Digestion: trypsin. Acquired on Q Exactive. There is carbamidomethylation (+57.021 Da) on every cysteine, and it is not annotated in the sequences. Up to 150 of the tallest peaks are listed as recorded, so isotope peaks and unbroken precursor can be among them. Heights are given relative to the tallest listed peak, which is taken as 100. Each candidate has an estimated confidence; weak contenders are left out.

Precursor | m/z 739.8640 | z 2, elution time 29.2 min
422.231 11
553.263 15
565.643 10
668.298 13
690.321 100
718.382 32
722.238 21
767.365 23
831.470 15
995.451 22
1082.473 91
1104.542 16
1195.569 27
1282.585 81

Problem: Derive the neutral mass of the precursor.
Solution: That works out to 1477.713 Da: (m/z − 1.00728) × 2.

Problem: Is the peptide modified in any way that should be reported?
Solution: None.

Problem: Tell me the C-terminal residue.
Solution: That is lysine (K).

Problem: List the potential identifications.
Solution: VPSLSNNVDMSSTK
Posterior probability: 99%
Next best: nothing close

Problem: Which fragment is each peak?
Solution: 422.23 y4 | 553.26 y5 | 668.30 y6 | 690.32 y13++ | 767.37 y7 | 995.45 y9 | 1082.47 y10 | 1195.57 y11 | 1282.59 y12